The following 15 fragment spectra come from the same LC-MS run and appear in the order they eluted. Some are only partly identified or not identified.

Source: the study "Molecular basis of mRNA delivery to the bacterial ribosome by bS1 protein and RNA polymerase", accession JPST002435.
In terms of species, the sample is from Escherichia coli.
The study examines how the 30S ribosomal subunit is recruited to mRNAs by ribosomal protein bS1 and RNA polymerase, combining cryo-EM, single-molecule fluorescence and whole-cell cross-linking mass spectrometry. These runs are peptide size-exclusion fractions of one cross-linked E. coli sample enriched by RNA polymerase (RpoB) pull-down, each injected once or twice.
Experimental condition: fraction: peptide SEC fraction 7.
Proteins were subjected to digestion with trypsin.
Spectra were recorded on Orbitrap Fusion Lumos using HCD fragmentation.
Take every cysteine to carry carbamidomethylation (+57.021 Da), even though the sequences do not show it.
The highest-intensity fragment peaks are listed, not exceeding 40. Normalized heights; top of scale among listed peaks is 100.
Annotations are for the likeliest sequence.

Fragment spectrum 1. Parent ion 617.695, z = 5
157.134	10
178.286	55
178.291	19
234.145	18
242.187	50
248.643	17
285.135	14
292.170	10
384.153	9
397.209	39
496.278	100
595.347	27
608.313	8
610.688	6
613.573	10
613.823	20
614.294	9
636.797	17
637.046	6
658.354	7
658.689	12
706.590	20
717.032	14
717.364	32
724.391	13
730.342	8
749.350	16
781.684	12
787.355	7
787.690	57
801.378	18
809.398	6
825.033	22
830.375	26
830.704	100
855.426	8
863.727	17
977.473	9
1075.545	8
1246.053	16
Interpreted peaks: 234.15 [y2 +SK], 397.21 [y3 +Y], 496.28 [y4 +V], 248.64 [y4(2+)], 595.35 [y5 +V], 724.39 [y6 +E], 801.38 [y21(3+)], 285.14 [b2 +FH], 614.29 [b16(3+)], 730.34 [b19(3+) +AYN], 749.35 [b20(3+) +G], 787.69 [b21(3+) +D], 830.70 [b22(3+) +E], 863.73 [b23(3+) +V], 787.36 [b14-NH3(2+)]
Putative peptide: FHNGNLPLHEN(+0.98)GMQIHAYNGDEVVYSK, outside chance, 30%; or FHN(+0.98)GNLPLHENGMQIHAYNGDEVVYSK, outside chance, 25%; or FHNGNLPLHENGMQIHAYN(+0.98)GDEVVYSK, outside chance, 15%; or FHNGN(+0.98)LPLHENGMQIHAYNGDEVVYSK, outside chance, 5%; or anything else, outside chance, 25%
Too few site-determining ions to place the modification firmly.

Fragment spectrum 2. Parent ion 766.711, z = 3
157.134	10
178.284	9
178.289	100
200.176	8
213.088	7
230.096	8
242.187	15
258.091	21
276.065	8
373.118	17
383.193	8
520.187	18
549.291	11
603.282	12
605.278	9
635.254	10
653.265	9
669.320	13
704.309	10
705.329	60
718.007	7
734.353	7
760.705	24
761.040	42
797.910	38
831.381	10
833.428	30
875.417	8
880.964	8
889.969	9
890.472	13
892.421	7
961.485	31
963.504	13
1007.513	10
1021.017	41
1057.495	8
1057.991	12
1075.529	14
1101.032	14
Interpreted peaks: 549.29 [y4], 961.49 [y8], 1075.53 [y9 +N], 797.91 [y14(2+)], 833.43 [y15(2+) +A], 889.97 [y16(2+) +I], 963.50 [y17(2+) +F], 1021.02 [y18(2+) +D], 1101.03 [y19(2+) +C], 734.35 [y19(3+)], 258.09 [b2 +PC], 373.12 [b3 +D], 520.19 [b4 +F], 704.31 [b6 +IA], 669.32 [b12(2+)], 875.42 [b16(2+)], 880.96 [y16-H2O(2+)], 230.10 [a2], 760.71 [parent-H2O(3+)], 761.04 [parent-NH3(3+)], 276.07 [internal CD], 890.47 [y16(2+) 13C]
Putative peptide: PCDFIAPAITHNPLSDHHQK, probable, 90%
Molecular formula: C101H152N30O30S
Explained intensity: 56%
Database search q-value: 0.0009
From protein: Glucose-6-phosphate isomerase (pgi, P0A6T2)
Cleavage: one end was not made by the enzyme

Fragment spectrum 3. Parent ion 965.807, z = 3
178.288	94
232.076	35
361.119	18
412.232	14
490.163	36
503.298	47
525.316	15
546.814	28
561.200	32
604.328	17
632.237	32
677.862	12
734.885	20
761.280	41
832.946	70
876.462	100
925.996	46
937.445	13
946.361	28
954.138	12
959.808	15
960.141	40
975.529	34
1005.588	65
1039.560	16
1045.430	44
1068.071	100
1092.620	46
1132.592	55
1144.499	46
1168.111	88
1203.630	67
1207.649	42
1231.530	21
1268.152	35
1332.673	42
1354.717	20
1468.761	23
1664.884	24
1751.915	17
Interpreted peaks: 412.23 [y4], 525.32 [y5 +I], 1005.59 [y10], 503.30 [y10(2+)], 1092.62 [y11 +S], 546.81 [y11(2+)], 1207.65 [y12 +N(+0.98)], 604.33 [y12(2+)], 1354.72 [y13 +F], 677.86 [y13(2+)], 1468.76 [y14 +N], 734.89 [y14(2+)], 1664.88 [y16 +PV], 832.95 [y16(2+)], 1751.92 [y17 +S], 876.46 [y17(2+)], 926.00 [y18(2+) +V], 975.53 [y19(2+) +V], 1039.56 [y20(2+) +Q], 1068.07 [y21(2+) +G], 1132.59 [y22(2+) +E], 1168.11 [y23(2+) +A], 1203.63 [y24(2+) +A], 1268.15 [y25(2+) +E], 1332.67 [y26(2+) +E], 232.08 [b2 +AC], 361.12 [b3 +E], 490.16 [b4 +E], 561.20 [b5 +A], 632.24 [b6 +A], 761.28 [b7 +E], 946.36 [b9 +GQ], 1045.43 [b10 +V], 1144.50 [b11 +V], 1231.53 [b12 +S], 959.81 [parent-H2O(3+)], 960.14 [parent-H2O(3+) 13C]
Putative peptide: ACEEAAEGQVVSPVNFN(+0.98)SPGQVVIAGHK, secure, 99%
Molecular formula: C124H195N35O43S
Explained intensity: 92%
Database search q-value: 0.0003
From protein: Malonyl CoA-acyl carrier protein transacylase (fabD, Q8X8I7)

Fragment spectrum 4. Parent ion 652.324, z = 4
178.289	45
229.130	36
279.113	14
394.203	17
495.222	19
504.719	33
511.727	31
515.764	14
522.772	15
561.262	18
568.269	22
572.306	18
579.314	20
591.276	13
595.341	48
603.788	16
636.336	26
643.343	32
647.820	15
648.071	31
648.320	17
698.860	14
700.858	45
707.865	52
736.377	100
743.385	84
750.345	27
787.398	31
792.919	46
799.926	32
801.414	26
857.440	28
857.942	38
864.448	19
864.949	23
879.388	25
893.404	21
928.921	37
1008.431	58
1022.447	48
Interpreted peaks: 591.28 [y5], 787.40 [y7 +PV], 394.20 [y7(2+)], 515.76 [y9(2+) +DK], 572.31 [y10(2+) +L], 636.34 [y11(2+) +Q], 700.86 [y12(2+) +E], 736.38 [y13(2+) +A], 792.92 [y14(2+) +I], 864.45 [y15(2+) +E(+14.02)], 495.22 [b4], 750.35 [b7 +PSA], 879.39 [b8 +E], 1022.45 [b9 +E(+14.02)], 511.73 [b9(2+)], 568.27 [b10(2+) +I], 603.79 [b11(2+) +A], 647.82 [parent-H2O(4+)], 648.07 [parent-NH3(4+)], 648.32 [parent-NH3(4+) 13C], 864.95 [y15(2+) 13C]
Putative peptide: LDHEPSAEE(+14.02)IAEQLDKPVDDVSR, uncertain, 40%; or LDHEPSAE(+14.02)EIAEQLDKPVDDVSR, uncertain, 40%; or LDHEPSAEEIAE(+14.02)QLDKPVDDVSR, outside chance, 5%; or anything else, outside chance, 15%
Too few site-determining ions to place the modification firmly.
From protein: RNA polymerase sigma factor RpoS (rpoS, P13445)

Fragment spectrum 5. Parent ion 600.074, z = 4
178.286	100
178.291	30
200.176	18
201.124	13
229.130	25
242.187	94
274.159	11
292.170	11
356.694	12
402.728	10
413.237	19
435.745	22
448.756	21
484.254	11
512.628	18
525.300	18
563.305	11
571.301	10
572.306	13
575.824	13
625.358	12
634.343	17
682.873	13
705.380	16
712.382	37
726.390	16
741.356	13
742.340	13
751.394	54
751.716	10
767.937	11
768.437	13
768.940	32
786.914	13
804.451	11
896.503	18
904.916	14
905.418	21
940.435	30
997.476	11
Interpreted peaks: 563.31 [y5], 634.34 [y6 +A], 705.38 [y7 +A], 804.45 [y8 +V], 402.73 [y8(2+)], 751.39 [y15(2+)], 786.91 [y16(2+) +A], 712.38 [b6], 356.69 [b6(2+)], 413.24 [b7(2+) +I], 896.50 [b8 +A], 448.76 [b8(2+)]
Putative peptide: HIYAQVIAPN(+0.98)GSEVLVAASTVEK, favoured, 80%; or anything else, outside chance, 20%

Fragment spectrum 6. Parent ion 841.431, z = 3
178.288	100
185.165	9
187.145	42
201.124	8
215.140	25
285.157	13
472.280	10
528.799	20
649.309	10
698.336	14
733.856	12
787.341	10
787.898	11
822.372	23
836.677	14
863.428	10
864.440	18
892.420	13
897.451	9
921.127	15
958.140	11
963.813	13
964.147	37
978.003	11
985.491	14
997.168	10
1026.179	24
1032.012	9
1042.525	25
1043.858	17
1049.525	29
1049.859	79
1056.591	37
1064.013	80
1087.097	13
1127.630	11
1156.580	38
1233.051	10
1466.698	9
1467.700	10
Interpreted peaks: 1056.59 [y10], 528.80 [y10(2+)], 1127.63 [y11 +A], 698.34 [b13(2+)], 1466.70 [b14 +A], 733.86 [b14(2+)], 1467.70 [b14 13C]
Putative peptide: VHQAIAMVESDDVAPGNVLGIMQK, uncertain, 55%; or anything else, uncertain, 45%

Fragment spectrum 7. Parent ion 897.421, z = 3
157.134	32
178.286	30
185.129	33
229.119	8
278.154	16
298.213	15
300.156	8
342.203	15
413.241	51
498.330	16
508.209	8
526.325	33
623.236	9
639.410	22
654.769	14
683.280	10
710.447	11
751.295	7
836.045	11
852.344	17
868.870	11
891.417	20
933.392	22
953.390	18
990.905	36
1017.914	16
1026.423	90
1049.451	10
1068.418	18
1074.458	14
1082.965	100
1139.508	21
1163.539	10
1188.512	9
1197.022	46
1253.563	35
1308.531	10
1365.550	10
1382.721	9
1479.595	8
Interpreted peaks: 278.15 [y2 +MK], 508.21 [y4 +DD], 623.24 [y5 +D], 751.30 [y6 +Q], 852.34 [y7 +T], 953.39 [y8 +T], 1068.42 [y9 +D], 1308.53 [y11 +PE(+14.02)], 654.77 [y11(2+)], 1365.55 [y12 +G], 683.28 [y12(2+)], 1479.60 [y13 +N], 868.87 [y15(2+) +KE], 933.39 [y16(2+) +E], 990.91 [y17(2+) +D], 1026.42 [y18(2+) +A], 1082.97 [y19(2+) +L], 1139.51 [y20(2+) +I], 1197.02 [y21(2+) +D], 1253.56 [y22(2+) +L], 836.05 [y22(3+)], 185.13 [b2 +AL], 298.21 [b3 +L], 413.24 [b4 +D], 526.33 [b5 +I], 639.41 [b6 +L], 710.45 [b7 +A], 1382.72 [b13], 1017.91 [y18-NH3(2+)], 1074.46 [y19-NH3(2+)], 1188.51 [y21-NH3(2+)], 157.13 [a2], 498.33 [a5], 891.42 [parent-H2O(3+)], 229.12 [internal LD], 300.16 [internal LAD], 342.20 [internal LLD]
Putative peptide: ALLDILADEKENGPE(+14.02)DTTQDDDMK, probable, 85%; or anything else, outside chance, 15%
Molecular formula: C111H180N28O47S
Explained intensity: 94%
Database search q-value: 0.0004
From protein: RNA polymerase sigma factor RpoS (rpoS, P13445)

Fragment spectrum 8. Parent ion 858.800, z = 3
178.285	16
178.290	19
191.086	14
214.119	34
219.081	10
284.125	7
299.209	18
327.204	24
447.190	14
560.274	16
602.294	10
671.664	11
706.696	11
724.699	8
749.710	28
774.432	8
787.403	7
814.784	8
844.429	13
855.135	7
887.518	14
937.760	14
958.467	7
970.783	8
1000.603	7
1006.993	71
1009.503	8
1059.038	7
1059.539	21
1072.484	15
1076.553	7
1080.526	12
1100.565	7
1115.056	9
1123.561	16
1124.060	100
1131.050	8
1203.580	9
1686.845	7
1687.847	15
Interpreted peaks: 1076.55 [y9], 1059.54 [y9-NH3], 787.40 [y15-NH3(2+)]
Putative peptide: SLLRE(+14.02)EIEGSGILSKDDIIDVMK, outside chance, 10%; or SLLREE(+14.02)IEGSGILSKDDIIDVMK, outside chance, 10%; or SLLREEIE(+14.02)GSGILSKDDIIDVMK, outside chance, 10%; or SLLR(+14.02)EEIEGSGILSKDDIIDVMK, outside chance, 5%; or anything else, favoured, 65%
Too few site-determining ions to place the modification firmly.

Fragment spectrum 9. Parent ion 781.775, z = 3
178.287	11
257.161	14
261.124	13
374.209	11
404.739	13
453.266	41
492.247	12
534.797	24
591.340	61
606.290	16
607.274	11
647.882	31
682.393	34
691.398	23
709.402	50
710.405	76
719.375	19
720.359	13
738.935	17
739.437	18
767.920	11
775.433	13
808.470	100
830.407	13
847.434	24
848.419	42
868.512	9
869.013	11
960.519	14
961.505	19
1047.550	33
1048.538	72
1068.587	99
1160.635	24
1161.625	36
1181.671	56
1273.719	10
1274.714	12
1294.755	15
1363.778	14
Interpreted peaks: none made
Putative peptide: none found

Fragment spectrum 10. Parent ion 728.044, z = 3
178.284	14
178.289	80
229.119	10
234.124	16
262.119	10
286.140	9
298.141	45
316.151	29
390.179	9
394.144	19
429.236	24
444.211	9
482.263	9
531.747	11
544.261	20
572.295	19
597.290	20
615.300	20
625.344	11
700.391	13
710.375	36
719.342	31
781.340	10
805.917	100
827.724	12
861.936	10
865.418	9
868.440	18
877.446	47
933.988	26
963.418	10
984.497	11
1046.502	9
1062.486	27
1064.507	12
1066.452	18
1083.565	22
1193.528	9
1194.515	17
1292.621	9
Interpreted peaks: 625.34 [y5], 984.50 [y8 +EMV], 1083.57 [y9 +V], 805.92 [y14(2+)], 877.45 [y15(2+) +E(+14.02)], 933.99 [y16(2+) +L], 316.15 [b3 +DSL], 429.24 [b4 +L], 572.30 [b5 +E(+14.02)], 868.44 [y15-H2O(2+)], 298.14 [b3-H2O], 229.12 [internal VE]
Putative peptide: DSLLE(+14.02)PTETVVEMVAELHR, uncertain, 40%; or anything else, uncertain, 60%

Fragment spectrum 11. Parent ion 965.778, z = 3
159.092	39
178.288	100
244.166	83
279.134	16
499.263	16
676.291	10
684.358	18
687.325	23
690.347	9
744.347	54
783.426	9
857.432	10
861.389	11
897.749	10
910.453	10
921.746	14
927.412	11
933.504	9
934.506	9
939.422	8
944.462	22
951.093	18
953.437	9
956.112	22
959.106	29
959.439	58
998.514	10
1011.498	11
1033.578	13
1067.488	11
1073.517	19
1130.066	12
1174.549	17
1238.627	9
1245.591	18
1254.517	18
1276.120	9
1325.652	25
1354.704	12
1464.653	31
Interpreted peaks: 499.26 [y5], 687.33 [y7 +GM], 744.35 [y8 +G], 857.43 [y9 +I], 944.46 [y10 +S], 1174.55 [y12 +TE], 1245.59 [y13 +A], 1254.52 [b11], 1464.65 [b13 +PI], 159.09 [imm. W]
Putative peptide: TPEYDELFSGDPIWATESIGGMGLD(-18.01)GR, outside chance, 35%; or anything else, favoured, 65%

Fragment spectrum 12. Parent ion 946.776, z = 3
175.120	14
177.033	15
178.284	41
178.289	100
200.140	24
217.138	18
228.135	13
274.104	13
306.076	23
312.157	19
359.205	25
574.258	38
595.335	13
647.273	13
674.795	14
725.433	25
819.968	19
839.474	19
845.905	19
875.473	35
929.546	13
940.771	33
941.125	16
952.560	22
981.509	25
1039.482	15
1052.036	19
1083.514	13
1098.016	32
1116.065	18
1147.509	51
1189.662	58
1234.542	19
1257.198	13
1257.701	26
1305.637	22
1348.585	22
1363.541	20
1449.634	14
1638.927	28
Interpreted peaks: 175.12 [y1 +R], 1147.51 [y9], 574.26 [y9(2+)], 1234.54 [y10 +S], 1348.59 [y11 +N], 674.80 [y11(2+)], 1449.63 [y12 +T], 1039.48 [y17(2+)], 647.27 [b6], 1083.51 [y9-CH4SO], 217.14 [a2], 940.77 [parent-NH3(3+)]
Putative peptide: MLDTADLLDTWLTNSPVQM(+15.99)EDEQR as its M+1 isotope, probable, 90%
Molecular formula: C119H189N31O45S2
Explained intensity: 27%
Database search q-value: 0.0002
From protein: Uncharacterized protein YebG (yebG, P0ACZ1)

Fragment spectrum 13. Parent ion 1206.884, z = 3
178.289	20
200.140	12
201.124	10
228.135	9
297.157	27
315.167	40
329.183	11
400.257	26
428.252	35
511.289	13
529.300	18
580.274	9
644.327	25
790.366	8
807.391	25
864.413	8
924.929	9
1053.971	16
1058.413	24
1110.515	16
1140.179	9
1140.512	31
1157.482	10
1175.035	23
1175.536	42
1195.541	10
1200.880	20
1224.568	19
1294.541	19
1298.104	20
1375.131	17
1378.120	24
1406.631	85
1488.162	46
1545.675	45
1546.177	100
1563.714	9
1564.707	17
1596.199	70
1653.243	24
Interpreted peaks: 580.27 [y4], 1058.41 [y8], 1157.48 [y9 +V], 1294.54 [y10 +H], 1563.71 [y13 +GLV], 924.93 [y16(2+) +GVE], 1053.97 [y18(2+) +EE], 1110.52 [y19(2+) +I], 1175.04 [y20(2+) +E], 1224.57 [y21(2+) +V], 1298.10 [y22(2+) +F], 1378.12 [y23(2+) +C], 1406.63 [y24(2+) +G], 1488.16 [y25(2+) +Y], 1545.68 [y26(2+) +D], 1596.20 [y27(2+) +T], 1140.18 [y29(3+) +NL], 201.12 [b2 +VT], 315.17 [b3 +N], 428.25 [b4 +L], 529.30 [b5 +T], 644.33 [b6 +D], 807.39 [b7 +Y], 864.41 [b8 +G], 297.16 [b3-H2O], 511.29 [b5-H2O], 790.37 [b7-NH3], 400.26 [a4], 1200.88 [parent-H2O(3+)], 200.14 [internal NL-CO], 228.14 [internal NL], 329.18 [internal TNL], 1140.51 [y29(3+) 13C], 1175.54 [y20(2+) 13C], 1546.18 [y26(2+) 13C]
Putative peptide: VTNLTDYGCFVEIEEGVEGLVHVSEM(+15.99)DW(+31.99)TNK, probable, 85%; or anything else, outside chance, 15%
Molecular formula: C156H236N38O57S2
Explained intensity: 91%
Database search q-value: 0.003
From protein: Small ribosomal subunit protein bS1 (rpsA, P0AG69)

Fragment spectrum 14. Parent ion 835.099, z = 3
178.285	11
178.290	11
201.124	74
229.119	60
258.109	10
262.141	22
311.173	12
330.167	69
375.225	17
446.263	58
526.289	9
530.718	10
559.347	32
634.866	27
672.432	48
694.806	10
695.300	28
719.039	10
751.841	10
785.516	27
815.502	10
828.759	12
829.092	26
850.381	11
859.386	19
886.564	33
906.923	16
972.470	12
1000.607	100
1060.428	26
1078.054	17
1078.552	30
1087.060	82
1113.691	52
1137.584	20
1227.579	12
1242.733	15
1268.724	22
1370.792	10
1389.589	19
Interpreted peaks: 262.14 [y2 +DK], 375.23 [y3 +L], 446.26 [y4 +A], 559.35 [y5 +I], 672.43 [y6 +L], 785.52 [y7 +L], 886.56 [y8 +T], 1000.61 [y9 +N], 1113.69 [y10 +I], 1242.73 [y11 +E], 1370.79 [y12 +Q], 1087.06 [y19(2+)], 1137.58 [y20(2+) +T], 229.12 [b2 +DI], 330.17 [b3 +T], 526.29 [b5 +PV], 1389.59 [b12], 1078.05 [y19-H2O(2+)], 1078.55 [y19-NH3(2+)], 201.12 [a2], 828.76 [parent-H2O(3+)], 829.09 [parent-NH3(3+)], 258.11 [internal QE], 311.17 [internal PVN]
Putative peptide: DITPVNDETM(+15.99)QEINTLLIALDK as its M+1 isotope, secure, 99%
Molecular formula: C107H180N26O40S
Explained intensity: 78%
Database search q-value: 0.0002

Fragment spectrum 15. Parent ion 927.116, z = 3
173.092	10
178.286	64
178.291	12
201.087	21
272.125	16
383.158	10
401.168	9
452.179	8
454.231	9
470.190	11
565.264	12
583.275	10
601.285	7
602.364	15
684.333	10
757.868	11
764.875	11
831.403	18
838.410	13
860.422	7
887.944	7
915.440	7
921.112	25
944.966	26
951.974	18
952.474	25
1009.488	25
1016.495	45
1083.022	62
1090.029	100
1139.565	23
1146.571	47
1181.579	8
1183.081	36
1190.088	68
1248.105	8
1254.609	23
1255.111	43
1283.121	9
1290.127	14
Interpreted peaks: none made
Putative peptide: no confident match